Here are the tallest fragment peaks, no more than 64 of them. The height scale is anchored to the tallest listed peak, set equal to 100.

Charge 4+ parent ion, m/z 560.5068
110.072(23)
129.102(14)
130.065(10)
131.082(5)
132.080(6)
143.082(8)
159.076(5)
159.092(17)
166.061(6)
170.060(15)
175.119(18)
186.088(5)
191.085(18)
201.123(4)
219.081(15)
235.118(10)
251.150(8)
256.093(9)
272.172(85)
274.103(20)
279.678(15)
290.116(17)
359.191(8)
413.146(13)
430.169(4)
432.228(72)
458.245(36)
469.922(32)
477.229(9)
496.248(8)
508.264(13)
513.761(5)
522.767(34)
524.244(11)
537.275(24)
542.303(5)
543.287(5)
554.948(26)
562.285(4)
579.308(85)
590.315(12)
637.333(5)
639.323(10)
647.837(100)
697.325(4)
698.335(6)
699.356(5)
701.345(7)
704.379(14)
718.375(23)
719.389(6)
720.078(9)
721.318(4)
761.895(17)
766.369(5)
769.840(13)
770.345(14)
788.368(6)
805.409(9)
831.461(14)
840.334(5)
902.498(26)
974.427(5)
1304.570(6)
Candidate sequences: {"WAGDPHVEVHHADGASWDPR": "fairly high, 90%"}
Modifications: none
Formula: C99H135N31O30
Precursor mass error: -0.5 ppm
Explained intensity: 15%
Source protein: Ribosomal RNA small subunit methyltransferase A (rsmA, B2UR67)
Organism: Akkermansia muciniphila
Measured neutral mass: 2237.998 Da
Fragment matches: 110.072 is Imm-H, 159.092 is Imm-W, 175.119 is y1, 272.172 is y2, 430.169 is b4, 788.368 is y7, 974.427 is y9
Probable co-eluting peptide: SMAIQLSGGEK, 2+, precursor 560.79. Ions: 219.081 is b2, 290.116 is b3, 477.229 is y5, 590.315 is y6, 718.375 is y7, 831.461 is y8, 902.498 is y9

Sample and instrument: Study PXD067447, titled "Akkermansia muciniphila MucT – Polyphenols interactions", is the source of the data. The analysed material came from Akkermansia muciniphila ATCC BAA-835. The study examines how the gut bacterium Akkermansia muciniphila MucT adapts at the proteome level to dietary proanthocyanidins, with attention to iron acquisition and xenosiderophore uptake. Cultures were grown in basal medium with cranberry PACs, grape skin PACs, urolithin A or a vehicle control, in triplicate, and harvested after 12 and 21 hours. Sample details: strain: MucT (ATCC BAA-835); material: cells; medium: basal medium; treatment: vehicle control; time: 12 h. Enzymatic digestion was performed using trypsin. Mass spectrometer: Orbitrap Exploris 480. Fragmentation method: HCD.